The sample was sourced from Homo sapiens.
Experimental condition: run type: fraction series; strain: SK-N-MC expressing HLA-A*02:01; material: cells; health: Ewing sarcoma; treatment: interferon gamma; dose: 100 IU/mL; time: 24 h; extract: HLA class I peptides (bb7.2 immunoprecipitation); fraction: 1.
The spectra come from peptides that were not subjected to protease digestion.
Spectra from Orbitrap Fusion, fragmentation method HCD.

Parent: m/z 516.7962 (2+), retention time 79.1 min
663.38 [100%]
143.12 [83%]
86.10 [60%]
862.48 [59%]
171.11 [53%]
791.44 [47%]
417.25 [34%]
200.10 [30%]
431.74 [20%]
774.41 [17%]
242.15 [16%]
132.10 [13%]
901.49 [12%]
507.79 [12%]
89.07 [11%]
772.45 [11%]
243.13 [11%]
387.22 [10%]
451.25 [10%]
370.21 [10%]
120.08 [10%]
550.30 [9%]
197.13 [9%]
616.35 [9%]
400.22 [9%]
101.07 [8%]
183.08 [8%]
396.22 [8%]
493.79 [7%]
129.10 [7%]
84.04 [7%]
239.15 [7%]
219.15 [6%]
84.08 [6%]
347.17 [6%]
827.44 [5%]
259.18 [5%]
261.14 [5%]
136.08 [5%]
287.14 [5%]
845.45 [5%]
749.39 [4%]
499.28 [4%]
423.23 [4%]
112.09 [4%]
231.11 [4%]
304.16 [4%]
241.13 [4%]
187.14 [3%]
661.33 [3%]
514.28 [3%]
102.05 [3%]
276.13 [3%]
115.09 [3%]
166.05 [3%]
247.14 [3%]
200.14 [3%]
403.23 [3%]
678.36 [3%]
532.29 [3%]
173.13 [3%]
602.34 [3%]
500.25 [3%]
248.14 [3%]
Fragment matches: 132.10 (y_1); 261.14 (y_2); 417.25 (y_3); 663.38 (y_5); 791.44 (y_6); 396.22 (y_6++); 862.48 (y_7); 431.74 (y_7++); 171.11 (b_2); 242.15 (b_3); 370.21 (b_4); 616.35 (b_6); 772.45 (b_7); 901.49 (b_8); 451.25 (b_8++); 243.13 (y_2-H2O); 400.22 (y_3-NH3); 774.41 (y_6-NH3); 387.22 (y_6-H2O++); 845.45 (y_7-NH3); 423.23 (y_7-NH3++); 500.25 (b_5-NH3); 143.12 (a_2); 507.79 (p-H2O++); 200.10 (internal AQ); 219.15 (internal FV-CO); 247.14 (internal FV); 248.14 (internal QF-CO); 276.13 (internal QF); 347.17 (internal AQF); 532.29 (internal FVRE); 84.04 (E-H2O immonium); 86.10 (L/I immonium); 101.07 (Q immonium); 102.05 (E immonium); 112.09 (R-NH3 immonium); 120.08 (F immonium)
Interpretation: GLAQFVREI
Assignment confidence: secure, 99%
Mods: none
Error: +1.4 ppm
Backbone bonds with an ion: 6 of 8
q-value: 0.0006
Source protein: Zinc finger MYM-type protein 3 (ZMYM3, Q14202)
Location: 1114-1122
Taxon: Homo sapiens